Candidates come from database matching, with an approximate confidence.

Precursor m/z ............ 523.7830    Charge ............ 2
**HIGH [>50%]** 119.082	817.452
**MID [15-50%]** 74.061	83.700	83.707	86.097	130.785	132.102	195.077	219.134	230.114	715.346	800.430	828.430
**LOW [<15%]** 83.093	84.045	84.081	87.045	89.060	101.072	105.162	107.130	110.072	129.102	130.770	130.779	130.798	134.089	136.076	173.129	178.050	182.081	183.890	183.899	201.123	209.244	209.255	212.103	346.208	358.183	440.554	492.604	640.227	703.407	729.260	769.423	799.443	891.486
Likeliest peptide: TQNSRQLSL
Assignment confidence: very high, 99%
Close rivals: none found
Formula: C42H75N15O16 | Bonds covered: 5 of 8 | Organism: Homo sapiens | Order not shown by the fragments: T1-Q2, S4-Q6
Peak identities: 74.06 a1, 84.05 immonium Q-NH3, 86.10 immonium L/I, 101.07 immonium Q, 132.10 y1, 201.12 y2-H2O, 212.10 b2-H2O, 219.13 y2, 230.11 b2, 358.18 b6 2+, 703.41 y6, 715.35 b6, 799.44 y7-H2O, 800.43 y7-NH3, 817.45 y7, 828.43 b7

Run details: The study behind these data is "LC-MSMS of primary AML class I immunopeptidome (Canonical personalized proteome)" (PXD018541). The sample was sourced from Homo sapiens. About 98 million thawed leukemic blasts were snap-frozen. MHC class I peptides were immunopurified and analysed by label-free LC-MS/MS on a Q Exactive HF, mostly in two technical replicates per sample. Experimental condition: material: leukemic blasts; clinical group: acute myeloid leukemia; extract: MHC class I peptides. The experiment did not involve protease digestion of the sample. Source instrument: Q Exactive HF.